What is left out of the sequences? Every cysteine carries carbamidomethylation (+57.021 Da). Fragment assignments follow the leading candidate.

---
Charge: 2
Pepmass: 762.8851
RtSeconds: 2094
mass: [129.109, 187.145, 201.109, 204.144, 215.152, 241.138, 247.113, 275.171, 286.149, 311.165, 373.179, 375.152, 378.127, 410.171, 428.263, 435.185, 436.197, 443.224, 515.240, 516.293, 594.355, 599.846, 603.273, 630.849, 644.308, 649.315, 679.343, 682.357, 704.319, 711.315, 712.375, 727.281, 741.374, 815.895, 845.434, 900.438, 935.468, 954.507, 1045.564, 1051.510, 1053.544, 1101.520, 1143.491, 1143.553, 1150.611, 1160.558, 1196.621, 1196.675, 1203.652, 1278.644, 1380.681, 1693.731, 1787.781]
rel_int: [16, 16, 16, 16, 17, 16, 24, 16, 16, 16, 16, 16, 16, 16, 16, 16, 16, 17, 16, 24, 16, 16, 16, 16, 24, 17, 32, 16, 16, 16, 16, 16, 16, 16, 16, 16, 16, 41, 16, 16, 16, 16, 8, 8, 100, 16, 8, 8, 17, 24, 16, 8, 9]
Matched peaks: 247.113: b(2), 286.149: y(2)-NH3, 516.293: y(4), 1053.544: y(8), 1150.611: y(9)
Putative peptide: VM(+15.99)QPVYFQNVQR
Posterior probability: 90%
Close rivals: nothing close
Formula: C68H105N19O19S | Theoretical neutral mass: 1523.7555 Da | Precursor neutral mass: 1523.756 Da | Stretches of unproven order: V1-M2, V5-Q8, N9-R12

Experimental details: Taxon: Cyprinus carpio. The sample: material: skin mucus; treatment: non-exposed control; group: non-exposed control. Proteins were digested with trypsin. Instrument = TripleTOF 5600.